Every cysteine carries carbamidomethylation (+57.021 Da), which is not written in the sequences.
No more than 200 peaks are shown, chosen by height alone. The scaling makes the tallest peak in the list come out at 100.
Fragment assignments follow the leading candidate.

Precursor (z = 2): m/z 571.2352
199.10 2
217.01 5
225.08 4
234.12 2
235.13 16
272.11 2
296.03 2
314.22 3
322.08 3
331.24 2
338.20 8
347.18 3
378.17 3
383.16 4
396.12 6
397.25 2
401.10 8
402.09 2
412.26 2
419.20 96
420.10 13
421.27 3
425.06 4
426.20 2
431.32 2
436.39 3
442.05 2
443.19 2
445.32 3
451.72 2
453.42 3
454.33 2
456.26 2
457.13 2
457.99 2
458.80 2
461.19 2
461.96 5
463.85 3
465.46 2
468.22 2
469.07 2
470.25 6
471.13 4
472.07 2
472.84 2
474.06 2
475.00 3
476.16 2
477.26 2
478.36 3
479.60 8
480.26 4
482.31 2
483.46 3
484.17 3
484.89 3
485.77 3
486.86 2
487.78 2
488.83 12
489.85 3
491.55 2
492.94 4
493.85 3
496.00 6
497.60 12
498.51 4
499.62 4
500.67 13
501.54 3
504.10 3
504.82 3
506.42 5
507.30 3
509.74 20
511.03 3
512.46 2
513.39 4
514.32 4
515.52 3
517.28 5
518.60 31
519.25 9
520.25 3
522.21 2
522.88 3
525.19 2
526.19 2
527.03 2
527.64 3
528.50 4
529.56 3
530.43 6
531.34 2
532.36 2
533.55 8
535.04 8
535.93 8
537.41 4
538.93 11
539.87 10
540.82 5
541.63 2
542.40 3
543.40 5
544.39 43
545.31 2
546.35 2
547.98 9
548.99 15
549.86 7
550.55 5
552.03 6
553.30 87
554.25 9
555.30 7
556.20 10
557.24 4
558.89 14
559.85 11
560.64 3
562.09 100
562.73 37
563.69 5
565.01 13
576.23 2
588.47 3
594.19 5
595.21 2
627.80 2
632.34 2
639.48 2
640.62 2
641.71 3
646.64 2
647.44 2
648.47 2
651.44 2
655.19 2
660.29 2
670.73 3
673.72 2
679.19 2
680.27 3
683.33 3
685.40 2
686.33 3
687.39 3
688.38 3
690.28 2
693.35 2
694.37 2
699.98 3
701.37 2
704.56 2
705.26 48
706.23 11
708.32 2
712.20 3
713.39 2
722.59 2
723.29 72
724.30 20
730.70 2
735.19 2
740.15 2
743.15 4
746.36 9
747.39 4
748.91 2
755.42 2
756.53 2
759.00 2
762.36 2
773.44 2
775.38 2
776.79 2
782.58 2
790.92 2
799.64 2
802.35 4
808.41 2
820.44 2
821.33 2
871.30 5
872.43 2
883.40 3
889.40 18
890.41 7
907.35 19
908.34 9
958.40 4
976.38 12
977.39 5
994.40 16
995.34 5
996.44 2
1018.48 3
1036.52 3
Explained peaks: 235.13 y2, 322.08 y3, 419.20 y4, 746.36 y7, 883.40 y8, 396.12 b3, 594.19 b5, 723.29 b6, 820.44 b7, 907.35 b8, 994.40 b9, 401.10 y4-18, 378.17 b3-18, 705.26 b6-18, 802.35 b7-18, 889.40 b8-18, 976.38 b9-18, 562.09 precursor-18(2+), 397.25 b3 isotope, 402.09 y4-18 isotope, 420.10 y4 isotope, 595.21 b5 isotope, 706.23 b6-18 isotope, 724.30 b6 isotope, 747.39 y7 isotope, 821.33 b7 isotope, 890.41 b8-18 isotope, 908.34 b8 isotope, 977.39 b9-18 isotope, 995.34 b9 isotope
Sequences that fit:
  EEHPTEPSSE	confident
Modifications: none
Elemental formula: C46H68N12O22
Calculated mass: 1140.4571 Da
Mass error: -1.1 ppm
Measured neutral mass: 1140.456 Da
Termini: one end was not made by the enzyme

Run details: Sample details: run type: standard; material: synthetic tryptic peptide pool. The mass spectrometer used was Orbitrap Fusion ETD, with CID as the fragmentation method. Low-resolution MS/MS; allow 0.5 m/z on fragment masses. These are synthetic peptides, not a digest.